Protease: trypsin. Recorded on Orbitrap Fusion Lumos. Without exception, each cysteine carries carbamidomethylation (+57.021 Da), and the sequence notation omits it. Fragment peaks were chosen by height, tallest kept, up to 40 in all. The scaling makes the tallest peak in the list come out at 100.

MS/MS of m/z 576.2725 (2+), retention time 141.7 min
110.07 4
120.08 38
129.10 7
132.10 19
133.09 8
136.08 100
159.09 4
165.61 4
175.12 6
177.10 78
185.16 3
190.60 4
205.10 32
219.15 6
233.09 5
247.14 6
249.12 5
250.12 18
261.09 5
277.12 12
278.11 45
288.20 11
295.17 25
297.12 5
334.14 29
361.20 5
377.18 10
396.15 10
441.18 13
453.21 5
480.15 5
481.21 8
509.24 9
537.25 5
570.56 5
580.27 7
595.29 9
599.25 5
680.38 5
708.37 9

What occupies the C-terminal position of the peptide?
L/I, that is, leucine or isoleucine.

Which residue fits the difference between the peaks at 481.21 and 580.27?
The gap amounts to 99.06; the matching residue is valine (V) at residue mass 99.07.

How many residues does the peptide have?
It has 9 residues.

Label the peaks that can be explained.
m/z 132.10: y1 +L
m/z 295.17: y2 +Y
m/z 205.10: b2 +GF
m/z 334.14: b3 +E
m/z 481.21: b4 +F
m/z 580.27: b5 +V
m/z 177.10: a2
m/z 453.21: a4
m/z 219.15: int FV-28
m/z 247.14: int FV
m/z 249.12: int FE-28
m/z 250.12: int YN-28
m/z 277.12: int FE
m/z 278.11: int YN
m/z 377.18: int VYN
m/z 441.18: int YNY
m/z 120.08: imm. F
m/z 136.08: imm. Y

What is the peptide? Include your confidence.
  GFEFVYNYL, 99%

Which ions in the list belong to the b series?
b2, b3, b4 and b5.

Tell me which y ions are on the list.
y1 and y2.